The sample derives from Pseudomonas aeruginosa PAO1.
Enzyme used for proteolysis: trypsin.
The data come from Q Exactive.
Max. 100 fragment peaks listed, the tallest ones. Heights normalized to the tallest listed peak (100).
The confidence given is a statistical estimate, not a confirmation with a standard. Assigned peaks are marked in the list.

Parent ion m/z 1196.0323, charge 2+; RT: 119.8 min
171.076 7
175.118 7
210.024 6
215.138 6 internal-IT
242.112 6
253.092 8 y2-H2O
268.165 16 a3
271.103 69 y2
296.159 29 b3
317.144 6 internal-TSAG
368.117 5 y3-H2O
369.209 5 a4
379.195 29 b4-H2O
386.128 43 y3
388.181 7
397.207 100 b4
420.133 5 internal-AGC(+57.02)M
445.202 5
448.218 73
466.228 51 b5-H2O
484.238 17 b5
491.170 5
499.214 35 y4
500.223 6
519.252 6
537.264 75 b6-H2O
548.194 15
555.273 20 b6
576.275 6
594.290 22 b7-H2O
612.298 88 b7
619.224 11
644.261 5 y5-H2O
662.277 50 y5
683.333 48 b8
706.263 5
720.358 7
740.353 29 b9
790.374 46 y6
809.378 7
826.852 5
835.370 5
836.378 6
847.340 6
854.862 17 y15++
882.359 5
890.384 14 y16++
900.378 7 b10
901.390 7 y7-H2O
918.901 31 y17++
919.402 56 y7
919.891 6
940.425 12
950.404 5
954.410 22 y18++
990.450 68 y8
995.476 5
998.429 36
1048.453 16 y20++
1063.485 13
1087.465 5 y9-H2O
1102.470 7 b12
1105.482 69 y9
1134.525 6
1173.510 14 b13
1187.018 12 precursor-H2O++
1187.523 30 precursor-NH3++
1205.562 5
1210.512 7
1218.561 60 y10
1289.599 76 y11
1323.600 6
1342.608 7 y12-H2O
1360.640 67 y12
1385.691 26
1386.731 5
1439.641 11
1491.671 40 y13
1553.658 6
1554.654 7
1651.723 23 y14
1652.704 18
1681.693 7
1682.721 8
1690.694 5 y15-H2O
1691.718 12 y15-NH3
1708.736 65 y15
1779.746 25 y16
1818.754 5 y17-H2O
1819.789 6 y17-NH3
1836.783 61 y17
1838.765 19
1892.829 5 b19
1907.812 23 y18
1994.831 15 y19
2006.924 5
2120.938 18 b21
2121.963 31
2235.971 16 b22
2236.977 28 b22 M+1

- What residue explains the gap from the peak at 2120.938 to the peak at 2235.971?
  The match is aspartate (D): gap 115.033, residue mass 115.027.

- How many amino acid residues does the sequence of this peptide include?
  Length: 23 residues.

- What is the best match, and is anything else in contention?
  (-17.03)-QAITSAGAGC(+57.02)MAALDAEKYLDDH
Conf.: 99%

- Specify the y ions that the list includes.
  y2, y3, y4, y5, y6, y7, y8, y9, y10, y11, y12, y13, y14, y15, y16, y17, y18, y19 and y20.

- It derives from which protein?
  Thioredoxin reductase (trxB1, Q9I0M2), residues 294 to 316.

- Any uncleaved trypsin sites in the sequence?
  1 altogether: after K18.